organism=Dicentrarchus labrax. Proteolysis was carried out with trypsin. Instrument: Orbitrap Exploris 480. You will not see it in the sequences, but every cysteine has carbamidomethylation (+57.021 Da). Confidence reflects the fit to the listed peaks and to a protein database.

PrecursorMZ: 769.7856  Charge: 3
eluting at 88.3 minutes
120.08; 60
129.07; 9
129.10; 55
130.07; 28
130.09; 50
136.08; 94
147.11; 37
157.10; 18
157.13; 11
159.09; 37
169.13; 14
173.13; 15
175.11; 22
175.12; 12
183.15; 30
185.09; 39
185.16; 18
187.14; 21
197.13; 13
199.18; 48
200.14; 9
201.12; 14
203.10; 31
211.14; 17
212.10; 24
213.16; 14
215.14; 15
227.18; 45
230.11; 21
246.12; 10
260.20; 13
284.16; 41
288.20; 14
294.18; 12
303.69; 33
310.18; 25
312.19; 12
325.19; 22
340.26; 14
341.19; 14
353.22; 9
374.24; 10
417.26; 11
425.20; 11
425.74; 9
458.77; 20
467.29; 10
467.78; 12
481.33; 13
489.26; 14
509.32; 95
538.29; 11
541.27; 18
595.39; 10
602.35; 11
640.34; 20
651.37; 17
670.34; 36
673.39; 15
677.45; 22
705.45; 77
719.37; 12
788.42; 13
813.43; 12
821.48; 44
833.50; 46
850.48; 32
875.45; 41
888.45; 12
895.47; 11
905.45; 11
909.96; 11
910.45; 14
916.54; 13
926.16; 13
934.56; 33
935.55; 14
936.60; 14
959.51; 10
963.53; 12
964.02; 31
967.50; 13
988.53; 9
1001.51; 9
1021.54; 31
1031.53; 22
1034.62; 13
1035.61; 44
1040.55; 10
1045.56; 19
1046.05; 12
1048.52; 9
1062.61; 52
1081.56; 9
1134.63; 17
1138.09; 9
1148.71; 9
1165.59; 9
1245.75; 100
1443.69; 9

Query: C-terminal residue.
It is lysine (K).

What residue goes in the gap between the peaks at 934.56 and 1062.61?
The spacing comes out at 128.05. That corresponds to glutamine (Q), residue mass 128.06.

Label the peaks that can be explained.
129.10	y1-H2O
130.09	y1-NH3
136.08	Y immonium
147.11	y1
294.18	internal-PLT-H2O
303.69	b6++
310.18	y2
312.19	internal-PLT
325.19	internal-PVQ
340.26	internal-ILL
353.22	b7++
417.26	b8++
425.20	y3
458.77	b9-H2O++
467.78	b9++
481.33	a5
509.32	b5
538.29	y4
595.39	internal-PLTLGI
651.37	y5
677.45	a7
705.45	b7
821.48	y7
833.50	b8
916.54	b9-H2O
934.56	b9
1035.61	y9
1062.61	b10
1245.75	y11

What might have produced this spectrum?
RPAAIPVQTQPLTLGILLDYK
Probability: 98%
Other possibilities: n/a